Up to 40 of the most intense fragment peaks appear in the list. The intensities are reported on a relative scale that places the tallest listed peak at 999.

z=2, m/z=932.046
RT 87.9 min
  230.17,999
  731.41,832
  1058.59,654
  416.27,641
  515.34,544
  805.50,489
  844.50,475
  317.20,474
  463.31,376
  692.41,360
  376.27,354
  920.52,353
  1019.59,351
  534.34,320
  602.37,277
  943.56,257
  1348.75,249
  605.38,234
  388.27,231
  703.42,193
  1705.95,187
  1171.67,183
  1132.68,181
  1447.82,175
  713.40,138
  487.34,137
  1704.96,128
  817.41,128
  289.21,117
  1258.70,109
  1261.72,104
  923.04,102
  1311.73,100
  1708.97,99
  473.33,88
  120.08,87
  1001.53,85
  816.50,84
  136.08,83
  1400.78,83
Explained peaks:
376.27	y1
463.31	y2
534.34	y3
605.38	y4
692.41	y5
805.50	y6
920.52	y7
1019.59	y8
1132.68	y9
1261.72	y10
1348.75	y11
1447.82	y12
317.20	b1
416.27	b2
515.34	b3
602.37	b4
731.41	b5
844.50	b6
943.56	b7
1058.59	b8
1171.67	b9
1258.70	b10
1400.78	b12
713.40	b5-18
1311.73	b11-18
289.21	a1
388.27	a2
487.34	a3
703.42	a5
816.50	a6
923.04	precursor-18(2+)
230.17	whole tag
Matches:
1) (+229.16)-SVVSEIVDLSAASK(+229.16) - firm, 99%
Mods: a TMT 6/10/11-plex tag on the N-terminus and a TMT 6/10/11-plex tag on K14; Chemical formula: C76[13C]8H145N17[15N]2O27; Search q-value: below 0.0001; Protein match: Eukaryotic translation initiation factor 4G1, isoform B (eIF4G1, A8DZ29); Position in protein: 1564-1577; Species: Drosophila melanogaster; Order taken from the database: none

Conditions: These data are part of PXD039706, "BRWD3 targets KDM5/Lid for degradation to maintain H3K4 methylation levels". The sample was taken from Drosophila melanogaster. The study asks how the Cul4-DDB1 substrate receptor BRWD3 controls H3K4 methylation in Drosophila. Anti-HA immunoprecipitates from embryos expressing BRWD3-HA and from Oregon-R control embryos (three biological replicates each) were TMT-labelled, pooled and analysed together to find BRWD3 interactors. Digestion: trypsin. Measured on Orbitrap Fusion (HCD).